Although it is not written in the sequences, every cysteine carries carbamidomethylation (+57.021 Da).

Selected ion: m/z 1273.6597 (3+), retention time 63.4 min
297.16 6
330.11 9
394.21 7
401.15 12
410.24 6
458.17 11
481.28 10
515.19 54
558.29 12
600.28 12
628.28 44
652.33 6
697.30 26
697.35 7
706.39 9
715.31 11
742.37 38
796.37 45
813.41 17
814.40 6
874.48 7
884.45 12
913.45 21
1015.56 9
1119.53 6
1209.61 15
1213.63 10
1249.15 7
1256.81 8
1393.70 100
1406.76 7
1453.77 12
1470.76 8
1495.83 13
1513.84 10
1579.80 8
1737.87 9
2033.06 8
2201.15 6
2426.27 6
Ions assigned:
- int(PQA), 297.16
- b3, 330.11
- int(APQP), 394.21
- b4, 401.15
- int(PQAI), 410.24
- b5, 458.17
- int(PQAIA), 481.28
- b6, 515.19
- y5, 558.29
- a7, 600.28
- b7, 628.28
- b8-H2O, 697.30
- y14 2+, 697.35
- b8, 715.31
- y7, 742.37
- b9-H2O, 796.37
- y8, 813.41
- y9, 884.45
- b10, 913.45
- y25 2+, 1213.63
- y26 2+, 1249.15
- y30 2+, 1453.77
- y16, 1579.80
- y18, 1737.87
- y21, 2033.06
- y23, 2201.15
- b26, 2426.27
Peptide call: (+26)-DGMAGGISVVPQAIAPQPAPVVSASVPSPEVAAPSPADQK, probability 40%; something unlisted, probability 60%

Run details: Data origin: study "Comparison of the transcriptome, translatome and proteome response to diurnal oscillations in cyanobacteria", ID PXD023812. Species sampled: Synechocystis sp. PCC 6803 substr. GT-I. Conditions of this sample: strain: PCC 6803 substrain GT-I; material: cells; medium: BG-11; setting: turbidostat photobioreactor, artificial day-night light regime, 7% CO2. Digestion of the proteins employed trypsin. The peptide ions were fragmented by HCD; the mass spectrometer was Q Exactive HF.